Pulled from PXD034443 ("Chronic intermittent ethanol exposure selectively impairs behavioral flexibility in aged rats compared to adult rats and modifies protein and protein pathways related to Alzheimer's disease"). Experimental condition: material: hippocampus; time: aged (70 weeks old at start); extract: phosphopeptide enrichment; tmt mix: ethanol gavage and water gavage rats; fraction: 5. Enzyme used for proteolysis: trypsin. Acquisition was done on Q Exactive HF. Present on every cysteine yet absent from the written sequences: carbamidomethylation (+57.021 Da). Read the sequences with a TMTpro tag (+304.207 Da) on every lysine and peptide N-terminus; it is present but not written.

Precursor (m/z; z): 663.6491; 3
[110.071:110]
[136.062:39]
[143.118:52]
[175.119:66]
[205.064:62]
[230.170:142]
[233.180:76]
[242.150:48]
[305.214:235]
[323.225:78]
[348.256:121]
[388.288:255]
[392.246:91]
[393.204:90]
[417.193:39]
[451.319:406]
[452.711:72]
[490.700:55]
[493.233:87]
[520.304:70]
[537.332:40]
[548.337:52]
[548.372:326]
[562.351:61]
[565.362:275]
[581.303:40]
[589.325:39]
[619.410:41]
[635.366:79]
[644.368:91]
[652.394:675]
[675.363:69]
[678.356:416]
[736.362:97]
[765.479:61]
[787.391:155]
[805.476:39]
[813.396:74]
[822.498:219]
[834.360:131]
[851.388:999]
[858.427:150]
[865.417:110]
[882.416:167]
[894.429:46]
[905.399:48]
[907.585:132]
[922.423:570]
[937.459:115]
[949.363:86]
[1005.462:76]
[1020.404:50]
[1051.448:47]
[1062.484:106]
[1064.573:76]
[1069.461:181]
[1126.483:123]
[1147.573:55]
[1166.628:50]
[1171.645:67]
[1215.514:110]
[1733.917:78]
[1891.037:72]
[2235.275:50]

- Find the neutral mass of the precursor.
  First m/z − 1.00728, then × 3: 1987.925 Da.

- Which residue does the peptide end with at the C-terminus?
  Lysine (K).

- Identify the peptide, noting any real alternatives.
  SQS(+79.97)M(+15.99)DAM(+15.99)GLSNK 99%

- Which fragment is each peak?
  205.064 internal M(+15.99)G, 305.214 whole tag, 392.246 b1, 451.319 y1, 520.304 b2, 548.337 y2-NH3, 565.362 y2, 589.325 b3-H3PO4, 635.366 y3-NH3, 652.394 y3, 736.362 b4-H3PO4, 765.479 y4, 805.476 y5-NH3, 822.498 y5, 851.388 b5-H3PO4, 922.423 b6-H3PO4, 949.363 b5, 1020.404 b6, 1069.461 b7-H3PO4, 1126.483 b8-H3PO4

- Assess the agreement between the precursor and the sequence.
  Expected m/z 663.6487; deviation +0.7 ppm.

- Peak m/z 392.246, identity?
  mz=392.246; ion=b1; description=the first residue (S), charge 1+

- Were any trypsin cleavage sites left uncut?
  No.